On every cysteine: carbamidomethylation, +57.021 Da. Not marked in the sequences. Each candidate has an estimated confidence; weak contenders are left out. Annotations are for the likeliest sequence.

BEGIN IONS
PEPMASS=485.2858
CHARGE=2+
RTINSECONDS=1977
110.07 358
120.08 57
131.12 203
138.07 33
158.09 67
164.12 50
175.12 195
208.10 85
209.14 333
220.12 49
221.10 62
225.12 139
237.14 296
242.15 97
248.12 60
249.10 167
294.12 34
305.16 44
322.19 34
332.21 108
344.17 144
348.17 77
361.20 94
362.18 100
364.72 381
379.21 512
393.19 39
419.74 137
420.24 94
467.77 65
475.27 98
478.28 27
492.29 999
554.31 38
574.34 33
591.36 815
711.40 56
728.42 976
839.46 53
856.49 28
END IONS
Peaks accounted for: 492.29: y4; 728.42: y6; 591.36: b5; 379.21: b3; 364.72: y6^2; 110.07: Imm-H; 209.14: int(HV-CO); 237.14: int(HV); 175.12: y1; 225.12: b2-NH3; 362.18: b3-NH3; 475.27: y4-NH3; 242.15: b2; 420.24: y7-NH3^2; 361.20: b3-H2O; 158.09: y1-NH3; 120.08: Imm-F; 711.40: y6-NH3; 839.46: y7-NH3; 305.16: y2-NH3; 322.19: y2; 574.34: b5-NH3; 856.49: y7; 478.28: b4
Sequence: LQHVLGFR - 99%
PTMs: none
Elemental formula: C45H72N14O10
Calculated mass: 968.5556 Da
Backbone bonds with an ion: 7 of 7
Organism: Homo sapiens
Order not fixed by the main ion series: none

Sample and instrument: The sample is from Homo sapiens. The digestion used trypsin. These are HCD spectra.